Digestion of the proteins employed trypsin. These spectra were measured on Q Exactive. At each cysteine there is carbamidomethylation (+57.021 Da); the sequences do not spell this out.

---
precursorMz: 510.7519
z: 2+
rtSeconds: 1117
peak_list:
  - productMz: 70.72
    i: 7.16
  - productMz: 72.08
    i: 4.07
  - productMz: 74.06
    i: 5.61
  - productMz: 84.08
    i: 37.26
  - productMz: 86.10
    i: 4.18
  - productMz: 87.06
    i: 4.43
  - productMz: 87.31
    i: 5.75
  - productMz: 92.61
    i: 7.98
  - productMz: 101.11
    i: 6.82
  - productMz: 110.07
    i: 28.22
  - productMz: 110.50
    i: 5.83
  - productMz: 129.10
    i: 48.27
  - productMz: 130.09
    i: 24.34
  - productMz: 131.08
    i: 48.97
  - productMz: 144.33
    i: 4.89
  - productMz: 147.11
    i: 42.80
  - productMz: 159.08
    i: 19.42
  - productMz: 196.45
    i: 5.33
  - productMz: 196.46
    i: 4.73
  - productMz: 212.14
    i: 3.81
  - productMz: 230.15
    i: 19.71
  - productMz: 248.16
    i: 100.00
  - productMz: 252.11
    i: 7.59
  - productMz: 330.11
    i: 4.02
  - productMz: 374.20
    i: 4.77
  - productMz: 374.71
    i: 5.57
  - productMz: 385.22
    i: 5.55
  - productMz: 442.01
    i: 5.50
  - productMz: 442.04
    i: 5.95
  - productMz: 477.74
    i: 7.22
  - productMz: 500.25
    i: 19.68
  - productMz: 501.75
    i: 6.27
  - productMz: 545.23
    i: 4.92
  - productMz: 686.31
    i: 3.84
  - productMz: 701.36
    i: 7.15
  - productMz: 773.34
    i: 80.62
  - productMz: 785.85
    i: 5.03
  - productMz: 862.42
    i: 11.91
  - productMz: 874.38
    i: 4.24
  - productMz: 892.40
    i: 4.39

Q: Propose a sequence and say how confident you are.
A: SADDRLDTK, probability 0.99

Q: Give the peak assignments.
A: {"y2": 248.16, "b7": 773.34, "a2": 131.08, "y1-H2O": 129.10, "y1": 147.11, "imm. K-NH3": 84.08, "y1-NH3": 130.09, "y2-H2O": 230.15, "internal-DDRL": 500.25, "b2": 159.08, "y7": 862.42, "imm. K": 101.11, "precursor-H2O(2+)": 501.75, "imm. T": 74.06, "internal-DRL": 385.22, "b5": 545.23, "y6(2+)": 374.20, "imm. L/I": 86.10}

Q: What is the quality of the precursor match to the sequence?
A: The calculated m/z equals 510.7515; accordingly, the error equals +0.9 ppm.

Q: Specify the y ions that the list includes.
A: y1, y2, y6 and y7.

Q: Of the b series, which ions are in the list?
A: b2, b5 and b7.

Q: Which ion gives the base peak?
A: The peak at m/z 248.16 is y2: the last 2 residues (TK), charge 1+.